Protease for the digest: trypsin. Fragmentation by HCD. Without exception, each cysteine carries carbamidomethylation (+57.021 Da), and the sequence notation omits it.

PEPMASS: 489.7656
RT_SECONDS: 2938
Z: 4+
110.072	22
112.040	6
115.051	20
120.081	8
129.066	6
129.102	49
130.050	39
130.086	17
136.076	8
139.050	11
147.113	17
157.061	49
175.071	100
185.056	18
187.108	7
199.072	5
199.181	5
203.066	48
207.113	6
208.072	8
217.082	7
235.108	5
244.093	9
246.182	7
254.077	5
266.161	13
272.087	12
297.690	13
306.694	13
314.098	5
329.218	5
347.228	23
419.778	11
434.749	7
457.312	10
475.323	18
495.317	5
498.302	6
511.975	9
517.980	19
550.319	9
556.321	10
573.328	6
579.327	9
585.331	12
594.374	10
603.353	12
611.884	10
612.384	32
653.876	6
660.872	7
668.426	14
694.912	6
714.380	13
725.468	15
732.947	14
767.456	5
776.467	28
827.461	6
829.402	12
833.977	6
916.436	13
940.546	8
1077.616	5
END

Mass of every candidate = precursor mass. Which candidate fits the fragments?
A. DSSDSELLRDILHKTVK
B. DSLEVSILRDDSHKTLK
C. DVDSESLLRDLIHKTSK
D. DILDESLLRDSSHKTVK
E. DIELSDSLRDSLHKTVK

A, namely DSSDSELLRDILHKTVK.

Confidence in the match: 99%
Assigned peaks:
147.113  y1 +K
246.182  y2 +V
347.228  y3 +T
475.323  y4 +K
612.384  y5 +H
306.694  y5++
725.468  y6 +L
419.778  y7++ +I
611.884  y10++ +LRD
668.426  y11++ +L
732.947  y12++ +E
776.467  y13++ +S
517.980  y13+++
833.977  y14++ +D
556.321  y14+++
585.331  y15+++ +S
203.066  b2 +DS
129.102  y1-H2O
130.086  y1-NH3
329.218  y3-H2O
457.312  y4-H2O
594.374  y5-H2O
297.690  y5-H2O++
767.456  y13-H2O++
185.056  b2-H2O
272.087  b3-H2O
175.071  a2
199.072  internal SE-H2O
217.082  internal SE
266.161  internal HK
498.302  internal LLRD
110.072  imm. H